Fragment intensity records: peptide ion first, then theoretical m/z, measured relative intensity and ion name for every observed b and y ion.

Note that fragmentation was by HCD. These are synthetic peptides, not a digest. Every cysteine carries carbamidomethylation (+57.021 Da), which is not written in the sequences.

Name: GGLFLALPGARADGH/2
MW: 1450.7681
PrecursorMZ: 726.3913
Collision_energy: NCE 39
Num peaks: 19
156.077 13 y(1)
213.098 8 y(2)
228.134 55 b(3)
328.125 4 y(3)
375.203 17 b(4)
390.691 11 y(8) 2+
399.162 5 y(4)
447.233 3 y(9) 2+
488.287 5 b(5)
555.263 2 y(5)
559.324 5 b(6)
626.300 9 y(6)
683.322 7 y(7)
780.375 100 y(8)
893.459 21 y(9)
964.496 35 y(10)
1077.580 14 y(11)
1224.648 2 y(12)
1239.684 2 b(13)

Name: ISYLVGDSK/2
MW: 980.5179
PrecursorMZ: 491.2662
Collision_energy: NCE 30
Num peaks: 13
147.113 3 y(1)
201.123 40 b(2)
234.145 37 y(2)
349.172 8 y(3)
364.187 24 b(3)
391.208 4 y(7) 2+
406.193 48 y(4)
477.271 4 b(4)
505.262 78 y(5)
618.346 58 y(6)
781.409 81 y(7)
835.420 3 b(8)
868.441 100 y(8)

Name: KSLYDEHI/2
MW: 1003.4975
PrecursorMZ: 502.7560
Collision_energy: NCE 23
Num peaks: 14
132.102 8 y(1)
216.134 9 b(2)
269.161 14 y(2)
329.218 5 b(3)
398.203 34 y(3)
437.209 81 b(7) 2+
492.282 4 b(4)
513.230 11 y(4)
607.309 36 b(5)
676.294 21 y(5)
736.351 16 b(6)
789.378 31 y(6)
873.410 19 b(7)
876.410 100 y(7)

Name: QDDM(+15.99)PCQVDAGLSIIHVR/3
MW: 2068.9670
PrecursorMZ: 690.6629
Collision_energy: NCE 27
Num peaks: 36
175.119 7 y(1)
206.127 2 y(3) 2+
244.093 7 b(2)
262.669 4 y(4) 2+
274.187 4 y(2)
319.211 3 y(5) 2+
359.120 6 b(3)
362.727 17 y(6) 2+
411.246 18 y(3)
419.269 7 y(7) 2+
447.780 9 y(8) 2+
483.298 13 y(9) 2+
506.155 16 b(4)
524.330 30 y(4)
540.812 13 y(10) 2+
590.346 10 y(11) 2+
603.208 2 b(5)
637.414 16 y(5)
654.375 4 y(12) 2+
724.446 56 y(6)
734.390 7 y(13) 2+
763.239 7 b(6)
782.917 100 y(14) 2+
837.531 11 y(7)
856.435 7 y(15) 2+
891.297 9 b(7)
894.552 30 y(8)
913.948 8 y(16) 2+
965.589 17 y(9)
971.461 5 y(17) 2+
990.366 3 b(8)
1080.616 29 y(10)
1105.392 4 b(9)
1179.684 8 y(11)
1233.451 7 b(11)
1307.743 4 y(12)